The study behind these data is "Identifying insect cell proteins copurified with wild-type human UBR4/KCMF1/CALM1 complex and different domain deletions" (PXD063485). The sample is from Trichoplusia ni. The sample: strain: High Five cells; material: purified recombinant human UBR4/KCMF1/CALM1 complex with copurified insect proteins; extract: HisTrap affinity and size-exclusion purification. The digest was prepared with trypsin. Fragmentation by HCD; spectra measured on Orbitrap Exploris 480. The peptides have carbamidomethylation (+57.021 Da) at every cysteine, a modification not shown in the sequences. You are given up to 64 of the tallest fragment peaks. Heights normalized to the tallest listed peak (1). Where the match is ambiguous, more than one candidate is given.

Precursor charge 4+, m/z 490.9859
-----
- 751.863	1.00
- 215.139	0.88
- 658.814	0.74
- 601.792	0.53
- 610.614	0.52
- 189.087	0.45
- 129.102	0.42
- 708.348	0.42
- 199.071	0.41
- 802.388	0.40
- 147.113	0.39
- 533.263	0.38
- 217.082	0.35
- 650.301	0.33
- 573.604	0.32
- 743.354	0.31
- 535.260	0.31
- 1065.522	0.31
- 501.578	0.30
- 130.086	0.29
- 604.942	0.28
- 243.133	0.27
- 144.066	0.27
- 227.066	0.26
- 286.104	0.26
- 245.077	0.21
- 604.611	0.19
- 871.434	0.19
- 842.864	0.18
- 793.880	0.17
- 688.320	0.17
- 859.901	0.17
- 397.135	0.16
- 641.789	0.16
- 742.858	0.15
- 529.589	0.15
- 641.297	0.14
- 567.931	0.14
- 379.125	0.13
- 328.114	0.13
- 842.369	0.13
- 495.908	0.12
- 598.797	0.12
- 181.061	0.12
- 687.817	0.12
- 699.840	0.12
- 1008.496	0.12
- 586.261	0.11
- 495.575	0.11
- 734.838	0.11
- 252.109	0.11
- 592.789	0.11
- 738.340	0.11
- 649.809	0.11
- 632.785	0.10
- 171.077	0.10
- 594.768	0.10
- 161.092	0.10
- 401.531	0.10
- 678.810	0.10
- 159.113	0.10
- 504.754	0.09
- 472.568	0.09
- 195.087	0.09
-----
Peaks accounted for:
147.11	y1
871.43	y7
1008.50	y8
504.75	y8 2+
1065.52	y9
533.26	y9 2+
601.79	y10 2+
401.53	y10 3+
658.81	y11 2+
708.35	y12 2+
472.57	y12 3+
751.86	y13 2+
501.58	y13 3+
802.39	y14 2+
535.26	y14 3+
859.90	y15 2+
573.60	y15 3+
243.13	b2
129.10	y1-H2O
130.09	y1-NH3
592.79	y10-H2O 2+
649.81	y11-H2O 2+
650.30	y11-NH3 2+
699.84	y12-NH3 2+
742.86	y13-H2O 2+
743.35	y13-NH3 2+
793.88	y14-NH3 2+
215.14	a2
161.09	internal TS-CO
171.08	internal TS-H2O
189.09	internal TS
195.09	internal HG
199.07	internal DT-H2O
217.08	internal DT
227.07	internal ED-H2O
245.08	internal ED
252.11	internal NH
Shortlist:
- IEDTSVNHGHNTRHSEK, 0.99
Molecular formula: C79H125N29O30 | Precursor error: -0.1 ppm | Bonds covered: 10 of 16 | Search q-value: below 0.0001 | From protein: Zinc finger protein 521-like (LOC113508877, A0A7E5X3M9) | Location: 1284-1300 | Species: Trichoplusia ni | Precursor neutral mass: 1959.914 Da | Residues the ladder does not order: I1-E2, N11-E16